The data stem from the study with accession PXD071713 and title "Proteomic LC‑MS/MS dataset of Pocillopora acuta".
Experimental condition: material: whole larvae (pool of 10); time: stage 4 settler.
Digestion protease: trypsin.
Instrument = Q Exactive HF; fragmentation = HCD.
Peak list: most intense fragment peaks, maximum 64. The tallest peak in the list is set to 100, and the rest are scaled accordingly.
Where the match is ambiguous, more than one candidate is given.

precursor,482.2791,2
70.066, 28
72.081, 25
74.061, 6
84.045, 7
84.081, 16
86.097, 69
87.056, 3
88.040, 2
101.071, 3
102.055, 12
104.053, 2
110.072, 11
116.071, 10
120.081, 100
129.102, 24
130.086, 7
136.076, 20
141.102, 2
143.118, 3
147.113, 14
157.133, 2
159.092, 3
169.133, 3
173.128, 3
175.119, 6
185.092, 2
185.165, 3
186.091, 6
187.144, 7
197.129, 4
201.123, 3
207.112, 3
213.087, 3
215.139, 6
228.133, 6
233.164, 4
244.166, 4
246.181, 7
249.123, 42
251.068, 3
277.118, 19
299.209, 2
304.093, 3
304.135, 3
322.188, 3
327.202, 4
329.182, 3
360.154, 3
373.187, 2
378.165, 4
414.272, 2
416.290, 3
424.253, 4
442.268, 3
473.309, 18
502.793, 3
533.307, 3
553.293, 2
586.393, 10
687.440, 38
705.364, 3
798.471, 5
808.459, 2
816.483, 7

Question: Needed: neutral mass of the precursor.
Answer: It comes to 962.544 Da, via (m/z − 1.00728) × 2.

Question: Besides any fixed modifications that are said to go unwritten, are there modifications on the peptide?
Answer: No, none.

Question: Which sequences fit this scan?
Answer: FETIGGLVK
Chance of being right: 99%
Next best: none close

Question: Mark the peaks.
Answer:
mz,ion
72.081,imm. V
74.061,imm. T
84.045,imm. E-18
84.081,imm. K-17
86.097,imm. L/I
102.055,imm. E
120.081,imm. F
129.102,y1-18
130.086,y1-17
147.113,y1
187.144,internal TI-28
197.129,internal TI-18
215.139,internal TI
228.133,internal IGG
246.181,y2
249.123,a2
277.118,b2
327.202,internal GGLV
329.182,internal TIGG
360.154,b3-18
378.165,b3
416.290,y4
473.309,y5
586.393,y6
687.440,y7
798.471,y8-18
816.483,y8

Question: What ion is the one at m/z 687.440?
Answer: It is y7 at m/z 687.440: the last 7 residues (TIGGLVK), charge 1+.

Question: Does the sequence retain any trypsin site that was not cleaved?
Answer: Zero missed sites.